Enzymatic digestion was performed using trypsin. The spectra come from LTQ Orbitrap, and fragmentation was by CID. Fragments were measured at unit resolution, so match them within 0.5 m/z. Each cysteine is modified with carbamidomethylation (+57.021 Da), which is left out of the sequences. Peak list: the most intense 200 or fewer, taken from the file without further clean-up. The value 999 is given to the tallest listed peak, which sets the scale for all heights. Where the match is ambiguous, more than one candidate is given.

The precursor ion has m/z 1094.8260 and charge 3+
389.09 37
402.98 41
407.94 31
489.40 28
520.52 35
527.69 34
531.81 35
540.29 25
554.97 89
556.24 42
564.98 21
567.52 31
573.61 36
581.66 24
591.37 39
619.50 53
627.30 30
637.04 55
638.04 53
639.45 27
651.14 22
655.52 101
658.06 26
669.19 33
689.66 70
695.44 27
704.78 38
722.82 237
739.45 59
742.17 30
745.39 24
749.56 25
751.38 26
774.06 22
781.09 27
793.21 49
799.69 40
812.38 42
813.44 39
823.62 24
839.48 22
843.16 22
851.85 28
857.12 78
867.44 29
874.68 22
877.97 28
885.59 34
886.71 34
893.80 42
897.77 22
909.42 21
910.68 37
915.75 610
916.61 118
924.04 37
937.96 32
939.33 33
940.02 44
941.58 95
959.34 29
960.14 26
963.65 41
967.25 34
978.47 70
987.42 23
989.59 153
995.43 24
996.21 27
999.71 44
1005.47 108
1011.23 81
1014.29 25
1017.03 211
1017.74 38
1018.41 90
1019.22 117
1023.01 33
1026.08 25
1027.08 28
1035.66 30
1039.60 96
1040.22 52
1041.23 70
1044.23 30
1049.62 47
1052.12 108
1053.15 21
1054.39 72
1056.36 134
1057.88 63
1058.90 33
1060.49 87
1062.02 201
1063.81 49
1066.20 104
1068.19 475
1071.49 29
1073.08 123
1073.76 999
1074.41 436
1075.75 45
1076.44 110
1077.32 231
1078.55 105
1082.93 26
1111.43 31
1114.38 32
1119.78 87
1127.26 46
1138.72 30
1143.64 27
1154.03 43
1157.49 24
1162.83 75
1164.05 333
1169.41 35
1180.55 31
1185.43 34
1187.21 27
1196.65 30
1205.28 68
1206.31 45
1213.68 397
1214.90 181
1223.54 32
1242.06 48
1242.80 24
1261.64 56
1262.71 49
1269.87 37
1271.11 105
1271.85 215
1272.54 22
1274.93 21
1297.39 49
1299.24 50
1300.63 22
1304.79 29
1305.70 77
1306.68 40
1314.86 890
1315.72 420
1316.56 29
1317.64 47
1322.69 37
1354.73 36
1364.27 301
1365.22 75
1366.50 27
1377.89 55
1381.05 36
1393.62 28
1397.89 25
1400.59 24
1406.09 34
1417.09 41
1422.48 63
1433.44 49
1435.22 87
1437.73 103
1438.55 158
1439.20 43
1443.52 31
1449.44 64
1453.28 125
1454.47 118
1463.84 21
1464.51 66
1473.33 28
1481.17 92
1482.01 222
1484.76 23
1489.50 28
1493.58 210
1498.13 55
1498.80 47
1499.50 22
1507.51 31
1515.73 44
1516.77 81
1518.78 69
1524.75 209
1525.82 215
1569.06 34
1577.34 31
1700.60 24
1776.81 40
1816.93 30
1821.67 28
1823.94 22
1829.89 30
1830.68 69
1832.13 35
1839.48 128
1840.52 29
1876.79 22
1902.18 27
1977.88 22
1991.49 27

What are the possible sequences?
  SM(+15.99)SSM(+15.99)VSDTSCTFPSSDGIFWKHWIQTK, 0.99

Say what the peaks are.
  489.40 y4
  556.24 b5
  812.38 y6
  915.75 y15++
  1005.47 b19++
  1017.03 y26+++
  1039.60 y17++
  1066.20 y27+++
  1119.78 y18++
  1213.68 y20++
  1271.11 y21++
  1314.86 y22++
  1364.27 y23++
  1437.73 y24++
  1453.28 b13
  1481.17 y25++
  1524.75 y26++
  1829.89 y15
  1839.48 b17
  1840.52 b17 isotope

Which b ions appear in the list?
b5, b13, b17 and b19.

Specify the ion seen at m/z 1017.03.
Peak at m/z 1017.03, assigned y26+++: the last 26 residues (SSMVSDTSCTFPSSDGIFWKHWIQTK), charge 3+.

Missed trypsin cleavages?
After K22; 1 in total.

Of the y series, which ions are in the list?
y4, y6, y15, y17, y18, y20, y21, y22, y23, y24, y25, y26 and y27.